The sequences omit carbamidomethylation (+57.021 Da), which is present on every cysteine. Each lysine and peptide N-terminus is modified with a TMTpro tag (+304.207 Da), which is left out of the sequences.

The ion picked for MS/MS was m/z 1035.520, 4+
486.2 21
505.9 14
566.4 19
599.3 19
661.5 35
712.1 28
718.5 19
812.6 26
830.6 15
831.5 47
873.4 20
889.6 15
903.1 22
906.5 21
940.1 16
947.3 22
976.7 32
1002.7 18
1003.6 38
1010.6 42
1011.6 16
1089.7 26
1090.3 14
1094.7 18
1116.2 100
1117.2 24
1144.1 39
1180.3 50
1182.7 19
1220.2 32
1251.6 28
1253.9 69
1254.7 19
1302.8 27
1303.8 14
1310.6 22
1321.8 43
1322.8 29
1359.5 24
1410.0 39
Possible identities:
* VEAVDADCSPQFSQICSYEIITPDVPFTVDK, probability 60%
* another sequence or form, probability 40%
Measured neutral mass: 4138.051 Da
Fragment ions: {"505.9": "y6(2+)", "566.4": "y2", "661.5": "y9(2+)", "712.1": "y10(2+)", "812.6": "b12(2+)", "889.6": "b6", "976.7": "b15(2+)", "1010.6": "y6", "1011.6": "y6 iso1", "1094.7": "y16(2+)", "1251.6": "b9", "1302.8": "b20(2+)", "1321.8": "y9", "1322.8": "y9 iso1", "1359.5": "b21(2+)", "1410.0": "b22(2+)"}

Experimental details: This one is from Homo sapiens. Sample details: material: retina (macular punch inferior to fovea); mixed in multiplex: post-mortem interval 12 h and 18 h, 7 donors; fraction: high pH fraction 27% acetonitrile. The peptides come from proteins digested with trypsin. The spectra come from Orbitrap Eclipse, and fragmentation was by CID. Low-resolution MS/MS; allow 0.5 m/z on fragment masses.